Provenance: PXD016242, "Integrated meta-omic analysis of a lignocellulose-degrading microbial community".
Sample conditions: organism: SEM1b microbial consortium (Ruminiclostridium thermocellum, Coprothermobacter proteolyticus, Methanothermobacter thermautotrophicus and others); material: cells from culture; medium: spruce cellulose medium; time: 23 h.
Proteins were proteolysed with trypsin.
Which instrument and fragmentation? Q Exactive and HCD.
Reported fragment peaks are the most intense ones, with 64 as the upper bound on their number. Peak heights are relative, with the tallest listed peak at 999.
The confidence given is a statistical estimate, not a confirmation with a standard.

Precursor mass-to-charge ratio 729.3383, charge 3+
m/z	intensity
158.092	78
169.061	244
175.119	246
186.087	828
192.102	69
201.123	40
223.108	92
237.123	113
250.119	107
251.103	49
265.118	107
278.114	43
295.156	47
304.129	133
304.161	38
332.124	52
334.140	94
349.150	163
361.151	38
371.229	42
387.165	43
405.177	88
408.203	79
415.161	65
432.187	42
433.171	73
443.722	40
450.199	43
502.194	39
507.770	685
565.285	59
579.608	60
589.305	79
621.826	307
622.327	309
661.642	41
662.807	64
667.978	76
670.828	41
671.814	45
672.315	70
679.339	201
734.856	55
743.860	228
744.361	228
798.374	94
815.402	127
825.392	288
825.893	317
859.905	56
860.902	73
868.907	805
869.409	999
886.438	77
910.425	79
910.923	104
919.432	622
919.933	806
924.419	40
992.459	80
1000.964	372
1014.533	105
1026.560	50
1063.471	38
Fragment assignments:
y1	175.119
y2	304.161
y4	589.305
y4++	295.156
y6	815.402
y6++	408.203
y7	886.438
y7++	443.722
y8	1014.533
y8++	507.770
y9++	565.285
y10++	621.826
y11++	679.339
y12++	743.860
y13++	825.392
y14++	868.907
y15++	919.432
y16++	1000.964
b2	186.087
b3	349.150
b4	450.199
y6-NH3	798.374
y7-NH3	869.409
y11-NH3++	670.828
y12-H2O++	734.856
y14-H2O++	859.905
y15-H2O++	910.425
y15-NH3++	910.923
y16-NH3++	992.459
b2-NH3	169.061
b3-NH3	332.124
b4-H2O	432.187
b4-NH3	433.171
a2	158.092
int SY-CO	223.108
int YT-CO	237.123
int NY-CO	250.119
int SY	251.103
int YT	265.118
int NY	278.114
y10++ iso1	622.327
y12++ iso1	744.361
y13++ iso1	825.893
y15++ iso1	919.933
Best hit: ANYTSYEN[+0.9840]IDKAPEERER [almost certain]
Modified residues: deamidation on N8; Elemental formula: C92H140N26O36; Share of listed intensity explained: 89%; Bonds covered: 14 of 17; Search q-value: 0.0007; Protein: Elongation factor Tu (tuf, A3DJ00); Species: Acetivibrio thermocellus; Precursor neutral mass: 2184.993 Da; Residues whose order the peaks leave open: A1-N2, P13-E14, E15-R16